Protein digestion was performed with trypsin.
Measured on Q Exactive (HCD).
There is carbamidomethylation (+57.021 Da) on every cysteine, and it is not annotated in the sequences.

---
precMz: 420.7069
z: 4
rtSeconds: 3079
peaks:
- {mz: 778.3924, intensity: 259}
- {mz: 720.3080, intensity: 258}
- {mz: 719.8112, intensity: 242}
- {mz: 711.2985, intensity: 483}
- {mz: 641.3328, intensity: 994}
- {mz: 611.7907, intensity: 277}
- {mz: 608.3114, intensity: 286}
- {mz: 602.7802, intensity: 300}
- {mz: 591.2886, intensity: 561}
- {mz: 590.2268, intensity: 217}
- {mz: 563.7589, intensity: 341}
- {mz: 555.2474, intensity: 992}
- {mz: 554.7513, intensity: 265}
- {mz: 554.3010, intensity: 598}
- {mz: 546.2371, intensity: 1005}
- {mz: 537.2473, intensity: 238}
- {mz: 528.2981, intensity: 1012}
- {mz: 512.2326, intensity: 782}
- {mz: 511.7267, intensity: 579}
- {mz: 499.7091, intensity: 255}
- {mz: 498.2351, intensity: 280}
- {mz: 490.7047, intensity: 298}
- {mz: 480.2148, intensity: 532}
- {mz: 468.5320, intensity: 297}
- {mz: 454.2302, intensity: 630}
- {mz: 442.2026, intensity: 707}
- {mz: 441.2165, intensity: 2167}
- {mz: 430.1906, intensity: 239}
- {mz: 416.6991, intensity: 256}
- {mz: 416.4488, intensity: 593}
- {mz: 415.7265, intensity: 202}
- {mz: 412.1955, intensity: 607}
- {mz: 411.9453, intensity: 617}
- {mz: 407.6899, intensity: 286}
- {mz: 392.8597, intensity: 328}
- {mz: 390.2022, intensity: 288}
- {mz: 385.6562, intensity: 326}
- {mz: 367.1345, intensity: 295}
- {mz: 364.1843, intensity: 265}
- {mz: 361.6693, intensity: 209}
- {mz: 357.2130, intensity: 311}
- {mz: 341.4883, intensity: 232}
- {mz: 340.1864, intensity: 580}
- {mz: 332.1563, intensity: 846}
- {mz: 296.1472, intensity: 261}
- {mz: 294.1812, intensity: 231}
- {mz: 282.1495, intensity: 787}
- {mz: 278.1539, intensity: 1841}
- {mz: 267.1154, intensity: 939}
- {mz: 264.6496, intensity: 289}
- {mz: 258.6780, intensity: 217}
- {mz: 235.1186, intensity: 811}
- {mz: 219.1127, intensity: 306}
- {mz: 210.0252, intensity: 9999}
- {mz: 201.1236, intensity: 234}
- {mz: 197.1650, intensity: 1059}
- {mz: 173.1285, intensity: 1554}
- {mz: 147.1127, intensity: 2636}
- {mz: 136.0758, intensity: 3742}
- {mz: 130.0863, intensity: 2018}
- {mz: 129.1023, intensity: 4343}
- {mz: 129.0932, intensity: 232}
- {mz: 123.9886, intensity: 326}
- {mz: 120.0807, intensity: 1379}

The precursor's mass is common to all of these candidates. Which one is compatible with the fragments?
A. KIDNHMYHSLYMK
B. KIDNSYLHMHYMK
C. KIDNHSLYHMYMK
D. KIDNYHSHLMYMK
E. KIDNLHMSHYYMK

Choice A (KIDNHMYHSLYMK). The number of matched b and y ions is 11 for A, 6 for B, 7 for C, 7 for D and 6 for E.

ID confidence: confident, 99%
Annotation:
| m/z | ion |
|---|---|
| 129.1023 | y1-H2O |
| 130.0863 | y1-NH3 |
| 136.0758 | imm. Y |
| 147.1127 | y1 |
| 278.1539 | y2 |
| 296.1472 | b5-NH3++ |
| 340.1864 | b3-NH3 |
| 357.2130 | b3 |
| 361.6693 | b6-NH3++ |
| 364.1843 | internal SLY |
| 367.1345 | internal DNH |
| 416.4488 | precursor-NH3++++ |
| 416.6991 | precursor-NH3++++ M+1 |
| 441.2165 | y3 |
| 454.2302 | b4-NH3 |
| 480.2148 | y11+++ |
| 511.7267 | b8-NH3++ |
| 554.3010 | y4 |
| 554.7513 | b9-H2O++ |
| 555.2474 | b9-NH3++ |
| 563.7589 | b9++ |
| 591.2886 | b5-NH3 |
| 608.3114 | b5 |
| 611.7907 | b10-NH3++ |
| 641.3328 | y5 |
| 711.2985 | y11-NH3++ |
| 719.8112 | y11++ |
| 720.3080 | y11++ M+1 |
| 778.3924 | y6 |